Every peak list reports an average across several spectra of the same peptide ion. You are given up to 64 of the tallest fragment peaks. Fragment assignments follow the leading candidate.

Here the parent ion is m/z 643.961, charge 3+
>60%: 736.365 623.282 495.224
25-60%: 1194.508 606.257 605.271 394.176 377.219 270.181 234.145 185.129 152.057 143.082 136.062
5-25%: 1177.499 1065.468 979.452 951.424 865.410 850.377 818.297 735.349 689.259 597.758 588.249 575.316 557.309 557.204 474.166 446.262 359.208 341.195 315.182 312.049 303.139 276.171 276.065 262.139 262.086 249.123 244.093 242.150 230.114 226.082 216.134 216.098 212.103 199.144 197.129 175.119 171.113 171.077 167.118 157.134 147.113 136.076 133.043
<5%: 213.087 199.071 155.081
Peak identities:
ion	m/z
y1 +K	147.113
y2 +S	234.145
y3 +C[Carbamidomethyl]	394.176
y4 +T	495.224
y5 +Q	623.282
y6 +I	736.365
y7 +E	865.410
y8 +N	979.452
b2 +KF	276.171
b3 +T	377.219
b5 +PT	575.316
b6 +C[Carbamidomethyl]	735.349
b7 +D	850.377
b8 +T	951.424
b9 +N	1065.468
b10 +E	1194.508
b10²⁺	597.758
y2-H2O	216.134
y5-H2O	605.271
y5-NH3	606.257
y5-H2O²⁺	303.139
b3-H2O	359.208
b5-H2O	557.309
internal-QT-H2O	212.103
internal-TN	216.098
internal-NE-H2O	226.082
internal-QT	230.114
internal-IQ	242.150
internal-NE	244.093
internal-FT	249.123
internal-TC[Carbamidomethyl]	262.086
internal-C[Carbamidomethyl]D	276.065
internal-PTC[Carbamidomethyl]D	474.166
internal-PTC[Carbamidomethyl]DTN	689.259
immonium C(cam)	133.043
Top candidate: KFTPTC[Carbamidomethyl]DTNEIQTC[Carbamidomethyl]SK (almost certain, 99%)
Mods: carbamidomethylation on C6 and carbamidomethylation on C14

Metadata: The biological source of the sample is Escherichia coli. Acquired with HCD fragmentation.